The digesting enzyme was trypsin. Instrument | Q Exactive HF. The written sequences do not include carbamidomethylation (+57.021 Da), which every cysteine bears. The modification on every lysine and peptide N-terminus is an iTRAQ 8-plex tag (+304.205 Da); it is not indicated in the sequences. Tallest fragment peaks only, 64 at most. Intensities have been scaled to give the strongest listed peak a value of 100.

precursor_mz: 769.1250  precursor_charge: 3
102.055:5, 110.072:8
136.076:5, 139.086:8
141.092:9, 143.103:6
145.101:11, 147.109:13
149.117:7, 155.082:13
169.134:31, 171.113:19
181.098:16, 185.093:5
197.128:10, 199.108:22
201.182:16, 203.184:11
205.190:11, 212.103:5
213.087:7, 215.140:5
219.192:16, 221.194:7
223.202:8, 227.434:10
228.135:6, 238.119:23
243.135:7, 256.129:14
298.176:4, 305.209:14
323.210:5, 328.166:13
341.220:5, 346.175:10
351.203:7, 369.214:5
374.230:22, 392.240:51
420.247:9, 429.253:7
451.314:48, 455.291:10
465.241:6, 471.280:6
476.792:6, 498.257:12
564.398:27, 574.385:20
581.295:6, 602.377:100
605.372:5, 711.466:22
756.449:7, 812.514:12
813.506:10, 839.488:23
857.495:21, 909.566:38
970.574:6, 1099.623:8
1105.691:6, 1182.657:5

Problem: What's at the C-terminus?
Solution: Lysine (K)

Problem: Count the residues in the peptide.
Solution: The peptide has 16 residues.

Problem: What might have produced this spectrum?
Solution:
1. SPLPGTLETPVPTFLK 0.99

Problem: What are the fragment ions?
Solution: [(451.314, "y1"), (564.398, "y2"), (711.466, "y3"), (812.514, "y4"), (909.566, "y5"), (455.291, "y5++"), (1105.691, "y7"), (392.240, "b1"), (602.377, "b3"), (756.449, "b5"), (857.495, "b6"), (970.574, "b7"), (1099.623, "b8"), (471.280, "b2-H2O"), (839.488, "b6-H2O"), (1182.657, "b9-H2O"), (574.385, "a3"), (155.082, "int(PG)"), (169.134, "int(PV-CO)"), (171.113, "int(TP-CO)"), (181.098, "int(TP-H2O)"), (197.128, "int(PV)"), (199.108, "int(TP)"), (238.119, "int(PGT-H2O)"), (256.129, "int(PGT)"), (298.176, "int(TPV)"), (346.175, "int(PTF)"), (102.055, "imm E"), (305.209, "tag ion")]

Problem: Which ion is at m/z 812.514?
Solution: The m/z 812.514 peak is y4, meaning the last 4 residues (TFLK), charge 1+.

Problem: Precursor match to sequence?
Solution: Using the theoretical m/z of 769.1258, one obtains an error of -1.0 ppm.

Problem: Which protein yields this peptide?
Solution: Nestin (NES, A0A452G757), residues 358 to 373.

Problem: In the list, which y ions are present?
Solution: y1, y2, y3, y4, y5 and y7.